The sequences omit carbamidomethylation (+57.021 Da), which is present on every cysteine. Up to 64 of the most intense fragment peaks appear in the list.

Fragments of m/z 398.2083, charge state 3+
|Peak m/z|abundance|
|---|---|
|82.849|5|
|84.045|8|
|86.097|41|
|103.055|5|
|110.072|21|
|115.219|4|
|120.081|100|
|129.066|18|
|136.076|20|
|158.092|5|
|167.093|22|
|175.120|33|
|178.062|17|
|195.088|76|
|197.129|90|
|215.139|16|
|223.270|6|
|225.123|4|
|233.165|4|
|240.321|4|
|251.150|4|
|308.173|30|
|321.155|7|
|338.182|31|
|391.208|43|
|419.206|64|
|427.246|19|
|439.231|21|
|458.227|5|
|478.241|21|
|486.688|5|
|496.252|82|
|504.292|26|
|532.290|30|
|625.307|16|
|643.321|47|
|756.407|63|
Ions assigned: {"175.120": "y1+ +R", "338.182": "y2+ +Y", "439.231": "y3+ +T", "496.252": "y4+ +G", "643.321": "y5+ +F", "756.407": "y6+ +L", "532.290": "y9++ +IGH", "158.092": "y1-NH3+", "321.155": "y2-NH3+", "478.241": "y4-H2O+", "625.307": "y5-H2O+", "225.123": "b2-H2O+", "419.206": "b4-H2O+", "215.139": "a2+", "167.093": "GH-CO internal", "195.088": "GH internal", "251.150": "HL internal", "308.173": "IGH internal", "84.045": "Imm-E-H2O", "86.097": "Imm-L/I", "110.072": "Imm-H", "120.081": "Imm-F", "136.076": "Imm-Y"}
Match: EIGHLFGTYR (99%)
Calculated mass: 1191.6037 Da; Precursor error: -0.5 ppm; Protein's organism: Verticillium dahliae; Measured neutral mass: 1191.603 Da; Residues whose order the peaks leave open: I2-H4

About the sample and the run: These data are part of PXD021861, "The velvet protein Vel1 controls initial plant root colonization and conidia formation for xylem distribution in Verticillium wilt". The analysed material came from Verticillium dahliae JR2. Proteolysis was carried out with trypsin. Source instrument: Q Exactive HF. Where isotope peaks gave a fragment's charge, it was converted to its singly charged m/z.